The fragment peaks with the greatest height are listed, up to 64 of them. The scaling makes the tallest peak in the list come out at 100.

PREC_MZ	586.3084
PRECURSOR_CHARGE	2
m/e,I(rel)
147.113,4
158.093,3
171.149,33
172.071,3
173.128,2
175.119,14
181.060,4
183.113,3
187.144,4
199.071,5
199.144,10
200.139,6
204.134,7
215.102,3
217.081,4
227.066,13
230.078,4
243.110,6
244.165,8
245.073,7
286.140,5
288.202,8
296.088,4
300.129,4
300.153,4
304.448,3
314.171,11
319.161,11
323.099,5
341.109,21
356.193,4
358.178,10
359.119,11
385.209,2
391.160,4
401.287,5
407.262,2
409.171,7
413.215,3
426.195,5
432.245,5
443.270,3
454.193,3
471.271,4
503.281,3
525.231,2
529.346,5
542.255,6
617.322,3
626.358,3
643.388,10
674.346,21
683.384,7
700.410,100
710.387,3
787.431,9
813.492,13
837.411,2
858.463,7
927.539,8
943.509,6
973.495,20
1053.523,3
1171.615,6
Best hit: EDNIGNQLLR
Certainty: confident
Other candidates: -
Precursor mass error: +2.5 ppm
Bonds covered: 8 of 9
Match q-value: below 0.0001
Identified fragments: 175.119 -> y(1); 288.202 -> y(2); 401.287 -> y(3); 529.346 -> y(4); 643.388 -> y(5); 700.410 -> y(6); 813.492 -> y(7); 927.539 -> y(8); 245.073 -> b(2); 359.119 -> b(3); 158.093 -> y(1)-NH3; 626.358 -> y(5)-NH3; 683.384 -> y(6)-NH3; 227.066 -> b(2)-H2O; 341.109 -> b(3)-H2O; 454.193 -> b(4)-H2O; 217.081 -> a(2); 172.071 -> int. GN; 230.078 -> int. DN; 243.110 -> int. NQ; 300.129 -> int. GNQ; 356.193 -> int. NQL; 413.215 -> int. IGNQ

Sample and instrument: The sample comes from Homo sapiens. Sample conditions: material: cells; extract: streptavidin pull-down of biotinylated proteins. The proteins underwent trypsin digestion. MS used: Q Exactive HF. The software merged each recognised isotope cluster into one peak at charge 1.